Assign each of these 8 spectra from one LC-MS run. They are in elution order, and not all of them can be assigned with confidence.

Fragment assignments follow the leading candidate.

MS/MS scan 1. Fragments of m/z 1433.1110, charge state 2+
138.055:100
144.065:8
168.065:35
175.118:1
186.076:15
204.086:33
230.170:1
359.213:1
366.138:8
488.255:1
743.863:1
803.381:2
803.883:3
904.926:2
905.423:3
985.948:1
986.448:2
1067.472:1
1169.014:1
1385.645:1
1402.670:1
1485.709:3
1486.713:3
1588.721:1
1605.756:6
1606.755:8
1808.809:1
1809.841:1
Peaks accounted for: 138.055 is ox HexNAc fragment, 168.065 is ox HexNAc-2H2O, 204.086 is ox HexNAc, 186.076 is ox HexNAc-H2O, 1606.755 is Y1 iso1, 366.138 is ox HexHexNAc, 144.065 is ox HexNAc fragment, 1605.756 is Y1, 905.423 is Y2²⁺ iso1, 803.883 is Y1²⁺ iso1, 986.448 is Y3²⁺ iso1, 904.926 is Y2²⁺, 803.381 is Y1²⁺, 985.948 is Y3²⁺, 1808.809 is Y2, 359.213 is b1, 1402.670 is Y0, 230.170 is whole tag, 488.255 is b2, 175.118 is y1
Likeliest peptide: (tmt)-EEQFN(HexNAc4Hex4)STYR selected as M+2
Conf.: fairly confident
Other possibilities: none
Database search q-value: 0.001
Measured neutral mass: 2864.207 Da (M+2 peak)

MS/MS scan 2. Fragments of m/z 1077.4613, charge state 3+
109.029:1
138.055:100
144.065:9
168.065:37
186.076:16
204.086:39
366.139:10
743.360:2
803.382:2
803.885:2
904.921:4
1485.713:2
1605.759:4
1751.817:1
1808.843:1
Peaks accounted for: no assignments
Likeliest peptide: no peptide assigned
Measured neutral mass: 3229.362 Da

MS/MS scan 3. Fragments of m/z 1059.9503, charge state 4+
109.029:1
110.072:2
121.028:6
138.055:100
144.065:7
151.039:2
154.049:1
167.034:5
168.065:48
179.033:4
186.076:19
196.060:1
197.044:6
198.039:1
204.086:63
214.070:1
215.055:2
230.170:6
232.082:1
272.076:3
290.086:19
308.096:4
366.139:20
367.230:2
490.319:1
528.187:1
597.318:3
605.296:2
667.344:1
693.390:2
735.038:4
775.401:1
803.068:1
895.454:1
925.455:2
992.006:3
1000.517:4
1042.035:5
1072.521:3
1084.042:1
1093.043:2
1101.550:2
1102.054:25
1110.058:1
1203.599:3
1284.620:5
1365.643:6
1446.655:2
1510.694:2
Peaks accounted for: 138.055 is ox HexNAc fragment, 204.086 is ox HexNAc, 168.065 is ox HexNAc-2H2O, 1102.054 is Y1²⁺, 366.139 is ox HexHexNAc, 290.086 is ox NeuGc-H2O, 186.076 is ox HexNAc-H2O, 144.065 is ox HexNAc fragment, 1365.643 is Y4²⁺, 230.170 is whole tag, 1284.620 is Y3²⁺, 1000.517 is Y0²⁺, 308.096 is ox NeuGc, 735.038 is Y1³⁺, 1203.599 is Y2²⁺, 1072.521 is b7, 597.318 is b3, 925.455 is b6, 110.072 is imm H, 1510.694 is b11, 367.230 is b1, 605.296 is b8²⁺, 1446.655 is Y5²⁺, 667.344 is Y0³⁺, 490.319 is y2, 528.187 is ox Hex2HexNAc
Likeliest peptide: (tmt)-HTEQAEFHVSDN(HexNAc4Hex5NeuGc2)K(tmt)
Conf.: fairly confident
Other possibilities: none
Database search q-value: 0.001
Measured neutral mass: 4235.772 Da

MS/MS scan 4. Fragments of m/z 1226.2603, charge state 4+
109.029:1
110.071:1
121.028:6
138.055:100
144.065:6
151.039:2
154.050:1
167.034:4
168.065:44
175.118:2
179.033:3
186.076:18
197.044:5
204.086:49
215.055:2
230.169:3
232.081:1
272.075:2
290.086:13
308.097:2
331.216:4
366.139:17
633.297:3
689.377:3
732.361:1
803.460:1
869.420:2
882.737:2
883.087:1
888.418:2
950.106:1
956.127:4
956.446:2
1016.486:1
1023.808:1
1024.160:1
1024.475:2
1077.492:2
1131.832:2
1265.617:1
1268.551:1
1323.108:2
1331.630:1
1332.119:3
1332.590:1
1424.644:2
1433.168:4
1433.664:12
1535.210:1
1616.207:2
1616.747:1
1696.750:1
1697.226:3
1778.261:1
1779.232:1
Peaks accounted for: 138.055 is ox HexNAc fragment, 204.086 is ox HexNAc, 168.065 is ox HexNAc-2H2O, 186.076 is ox HexNAc-H2O, 366.139 is ox HexHexNAc, 1433.664 is Y1²⁺ iso1, 144.065 is ox HexNAc fragment, 1433.168 is Y1²⁺, 331.216 is b1, 230.169 is whole tag, 633.297 is y5, 689.377 is b4, 1077.492 is Y3³⁺, 869.420 is y7, 888.418 is b13-H2O²⁺, 175.118 is y1, 732.361 is y6, 1331.630 is Y0²⁺, 1696.750 is Y4²⁺, 110.071 is imm H, 1016.486 is y8
Likeliest peptide: (tmt)-TPFNPNHTYESEFHVSQNER carrying about 2239 Da of N-glycan of unsettled composition, taking the precursor as the M+1 isotope peak
Conf.: fairly confident
Other possibilities: none
Measured neutral mass: 4901.012 Da

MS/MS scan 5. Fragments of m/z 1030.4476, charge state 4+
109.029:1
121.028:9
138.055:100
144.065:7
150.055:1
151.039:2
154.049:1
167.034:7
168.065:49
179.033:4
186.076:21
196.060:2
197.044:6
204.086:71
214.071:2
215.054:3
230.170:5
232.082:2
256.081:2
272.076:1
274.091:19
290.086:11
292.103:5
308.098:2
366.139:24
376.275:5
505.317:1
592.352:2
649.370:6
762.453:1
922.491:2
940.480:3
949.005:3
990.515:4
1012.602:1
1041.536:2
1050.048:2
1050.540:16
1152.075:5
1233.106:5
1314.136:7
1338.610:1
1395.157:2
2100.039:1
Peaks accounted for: 138.055 is ox HexNAc fragment, 204.086 is ox HexNAc, 168.065 is ox HexNAc-2H2O, 366.139 is ox HexHexNAc, 186.076 is ox HexNAc-H2O, 274.091 is ox NeuAc-H2O, 1050.540 is Y1²⁺, 290.086 is ox NeuGc-H2O, 1314.136 is Y4²⁺, 144.065 is ox HexNAc fragment, 649.370 is y4, 230.170 is whole tag, 1152.075 is Y2²⁺, 1233.106 is Y3²⁺, 292.103 is ox NeuAc, 376.275 is y1, 949.005 is Y0²⁺, 1395.157 is Y5²⁺, 308.098 is ox NeuGc, 922.491 is y6, 592.352 is y3, 762.453 is y5, 505.317 is y2
Likeliest peptide: (tmt)-N(HexNAc4Hex5NeuAc1NeuGc1)SSLC(cam)ALC(cam)IGSEK(tmt) selected as M+1
Conf.: fairly confident
Other possibilities: none
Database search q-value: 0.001
Organism: Bos taurus
Measured neutral mass: 4117.761 Da (M+1 peak)

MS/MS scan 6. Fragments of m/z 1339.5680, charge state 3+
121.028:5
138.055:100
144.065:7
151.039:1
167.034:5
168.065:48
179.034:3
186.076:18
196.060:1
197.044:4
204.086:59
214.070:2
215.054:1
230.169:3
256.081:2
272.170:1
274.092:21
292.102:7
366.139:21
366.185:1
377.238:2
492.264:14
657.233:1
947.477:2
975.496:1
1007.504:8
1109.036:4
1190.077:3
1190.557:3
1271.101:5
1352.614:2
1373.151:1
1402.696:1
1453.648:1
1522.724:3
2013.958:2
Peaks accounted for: 138.055 is ox HexNAc fragment, 204.086 is ox HexNAc, 168.065 is ox HexNAc-2H2O, 366.139 is ox HexHexNAc, 274.092 is ox NeuAc-H2O, 186.076 is ox HexNAc-H2O, 492.264 is b2, 1007.504 is Y1²⁺, 292.102 is ox NeuAc, 144.065 is ox HexNAc fragment, 1271.101 is Y4²⁺, 1109.036 is Y2²⁺, 1190.077 is Y3²⁺, 1522.724 is b12-NH3, 230.169 is whole tag, 947.477 is y8-H2O, 2013.958 is Y1, 377.238 is b1, 272.170 is y2, 657.233 is ox HexHexNAcNeuAc, 975.496 is b7
Likeliest peptide: (tmt)-FDPVTGEVN(HexNAc4Hex5NeuAc2)STYPR selected as M+1
Conf.: fairly confident
Other possibilities: none
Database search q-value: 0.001
Organism: Bos taurus
Measured neutral mass: 4015.682 Da (M+1 peak)

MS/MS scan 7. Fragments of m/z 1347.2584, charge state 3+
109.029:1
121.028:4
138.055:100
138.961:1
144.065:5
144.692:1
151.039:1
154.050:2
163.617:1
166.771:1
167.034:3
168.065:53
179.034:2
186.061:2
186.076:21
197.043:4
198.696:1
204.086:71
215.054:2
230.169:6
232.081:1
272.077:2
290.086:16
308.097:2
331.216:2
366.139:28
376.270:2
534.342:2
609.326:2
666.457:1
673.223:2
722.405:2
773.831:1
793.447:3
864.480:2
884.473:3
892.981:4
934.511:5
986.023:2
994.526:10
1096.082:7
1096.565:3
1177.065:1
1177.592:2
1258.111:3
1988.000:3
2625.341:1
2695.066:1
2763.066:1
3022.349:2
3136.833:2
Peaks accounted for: 138.055 is ox HexNAc fragment, 204.086 is ox HexNAc, 168.065 is ox HexNAc-2H2O, 366.139 is ox HexHexNAc, 186.076 is ox HexNAc-H2O, 290.086 is ox NeuGc-H2O, 994.526 is Y1²⁺, 230.169 is whole tag, 144.065 is ox HexNAc fragment, 892.981 is Y0²⁺, 1258.111 is Y4²⁺, 793.447 is b5, 609.326 is b3, 722.405 is b4, 864.480 is b6, 376.270 is y1, 308.097 is ox NeuGc, 534.342 is y3, 331.216 is b1
Likeliest peptide: (tmt)-TFMLAASWN(HexNAc4Hex7NeuGc1)GTK(tmt) selected as M+1
Conf.: fairly confident
Other possibilities: none
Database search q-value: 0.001
Measured neutral mass: 4038.753 Da (M+1 peak)

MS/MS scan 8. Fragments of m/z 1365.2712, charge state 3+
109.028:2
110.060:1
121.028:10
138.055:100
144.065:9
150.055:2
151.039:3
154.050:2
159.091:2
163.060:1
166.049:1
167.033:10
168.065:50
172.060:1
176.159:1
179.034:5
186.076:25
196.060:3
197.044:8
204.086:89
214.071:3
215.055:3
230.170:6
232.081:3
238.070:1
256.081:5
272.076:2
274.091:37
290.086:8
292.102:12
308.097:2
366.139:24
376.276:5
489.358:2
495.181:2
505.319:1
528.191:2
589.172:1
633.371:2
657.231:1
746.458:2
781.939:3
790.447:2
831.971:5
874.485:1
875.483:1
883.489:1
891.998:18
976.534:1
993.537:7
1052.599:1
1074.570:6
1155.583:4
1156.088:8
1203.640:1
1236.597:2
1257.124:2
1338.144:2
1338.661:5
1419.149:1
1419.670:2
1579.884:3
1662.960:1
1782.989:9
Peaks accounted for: 138.055 is ox HexNAc fragment, 204.086 is ox HexNAc, 168.065 is ox HexNAc-2H2O, 274.091 is ox NeuAc-H2O, 186.076 is ox HexNAc-H2O, 366.139 is ox HexHexNAc, 891.998 is Y1²⁺, 292.102 is ox NeuAc, 144.065 is ox HexNAc fragment, 1782.989 is Y1, 1156.088 is Y4²⁺ iso1, 290.086 is ox NeuGc-H2O, 993.537 is Y2²⁺, 1074.570 is Y3²⁺, 230.170 is whole tag, 376.276 is y1, 1155.583 is Y4²⁺, 1579.884 is Y0, 1236.597 is Y5²⁺, 790.447 is Y0²⁺, 308.097 is ox NeuGc, 633.371 is y3, 528.191 is ox Hex2HexNAc, 746.458 is y4, 505.319 is y2, 657.231 is ox HexHexNAcNeuAc, 976.534 is y6
Likeliest peptide: (tmt)-FN(HexNAc4Hex5NeuAc2NeuGc1)LTEIQEK(tmt) selected as M+2
Conf.: fairly confident
Other possibilities: none
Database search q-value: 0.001
Measured neutral mass: 4092.792 Da (M+2 peak)

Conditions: The origin of the sample is Bos taurus. Proteolytic enzyme: trypsin. Acquisition was done on Q Exactive Plus.